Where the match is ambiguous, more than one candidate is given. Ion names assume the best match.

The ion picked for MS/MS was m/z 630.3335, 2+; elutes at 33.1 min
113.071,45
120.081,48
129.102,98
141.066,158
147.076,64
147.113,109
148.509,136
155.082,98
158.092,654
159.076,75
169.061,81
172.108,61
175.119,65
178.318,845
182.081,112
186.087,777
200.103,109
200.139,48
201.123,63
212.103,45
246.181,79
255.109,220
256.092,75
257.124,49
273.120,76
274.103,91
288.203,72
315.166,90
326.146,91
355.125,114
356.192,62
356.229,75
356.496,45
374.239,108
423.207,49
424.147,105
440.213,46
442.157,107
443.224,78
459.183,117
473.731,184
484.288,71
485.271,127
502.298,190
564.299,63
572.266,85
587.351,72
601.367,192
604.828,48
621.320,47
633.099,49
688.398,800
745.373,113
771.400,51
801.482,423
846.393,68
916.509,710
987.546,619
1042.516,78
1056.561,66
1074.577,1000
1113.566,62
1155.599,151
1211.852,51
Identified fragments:
147.113	y1
246.181	y2
374.239	y3
502.298	y4
601.367	y5
688.398	y6
801.482	y7
916.509	y8
987.546	y9
1074.577	y10
186.087	b2
273.120	b3
459.183	b5
572.266	b6
129.102	y1-H2O
356.229	y3-H2O
484.288	y4-H2O
485.271	y4-NH3
1056.561	y10-H2O
169.061	b2-NH3
255.109	b3-H2O
256.092	b3-NH3
326.146	b4-H2O
442.157	b5-NH3
158.092	a2
141.066	int AS-H2O
159.076	int AS
201.123	int IS
257.124	int QQ
274.103	int SAD
315.166	int SVQ
356.192	int VQQ
443.224	int SVQQ
Top candidate: NASADISVQQVK (confidence 99%)
Modified residues: none
Elemental formula: C52H90N16O20
Monoisotopic mass: 1258.6517 Da
Explained intensity: 71%
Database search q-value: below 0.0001
Neutral mass: 1258.652 Da
Stretches of unproven order: N1-A2

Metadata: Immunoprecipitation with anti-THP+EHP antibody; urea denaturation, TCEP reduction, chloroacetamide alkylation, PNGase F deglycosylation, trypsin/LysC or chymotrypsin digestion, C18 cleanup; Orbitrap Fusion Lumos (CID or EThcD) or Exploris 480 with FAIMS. Protein digestion was performed with trypsin. Fragmented by HCD.